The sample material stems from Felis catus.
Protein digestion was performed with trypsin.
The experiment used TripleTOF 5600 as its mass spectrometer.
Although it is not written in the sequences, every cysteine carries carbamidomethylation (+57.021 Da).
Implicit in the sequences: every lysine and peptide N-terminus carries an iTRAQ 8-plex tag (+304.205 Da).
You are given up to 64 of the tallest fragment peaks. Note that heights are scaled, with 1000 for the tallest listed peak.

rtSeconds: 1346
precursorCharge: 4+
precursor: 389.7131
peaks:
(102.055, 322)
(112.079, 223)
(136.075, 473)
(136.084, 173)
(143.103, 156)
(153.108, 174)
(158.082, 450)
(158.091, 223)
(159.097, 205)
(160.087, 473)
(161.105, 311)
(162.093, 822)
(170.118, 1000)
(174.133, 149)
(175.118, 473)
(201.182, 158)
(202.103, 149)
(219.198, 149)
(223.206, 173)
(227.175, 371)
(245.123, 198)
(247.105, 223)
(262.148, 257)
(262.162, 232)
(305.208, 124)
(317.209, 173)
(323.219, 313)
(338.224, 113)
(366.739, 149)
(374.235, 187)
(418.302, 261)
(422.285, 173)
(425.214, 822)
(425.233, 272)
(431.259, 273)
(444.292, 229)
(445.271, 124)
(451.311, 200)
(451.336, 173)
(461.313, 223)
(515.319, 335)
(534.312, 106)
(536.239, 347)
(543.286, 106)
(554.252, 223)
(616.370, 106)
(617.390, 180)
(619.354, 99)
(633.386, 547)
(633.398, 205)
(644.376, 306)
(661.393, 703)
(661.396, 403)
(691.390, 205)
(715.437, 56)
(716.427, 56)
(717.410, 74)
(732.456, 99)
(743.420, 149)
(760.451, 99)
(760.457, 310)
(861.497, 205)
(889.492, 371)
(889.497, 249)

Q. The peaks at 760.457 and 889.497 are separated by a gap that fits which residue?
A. The step is 129.040; glutamate (E) has residue mass 129.043 and matches it.

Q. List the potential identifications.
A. RAEVELEYSR (99%)

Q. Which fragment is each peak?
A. {"imm E": 102.06, "imm Y": 136.08, "y1-NH3": 158.09, "y1": 175.12, "y2-NH3": 245.12, "y2": 262.15, "y3": 425.21, "b1": 461.31, "b2-NH3": 515.32, "y4-H2O": 536.24, "y4": 554.25, "a3": 633.40, "b3": 661.39, "b4-NH3": 743.42, "b4": 760.46, "b5": 889.50}

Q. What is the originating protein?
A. Rho GTPase activating protein 4 (ARHGAP4, A0ABI7VRY7), residues 133 to 142.

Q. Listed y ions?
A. y1, y2, y3 and y4.

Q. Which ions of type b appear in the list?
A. b1, b3, b4 and b5.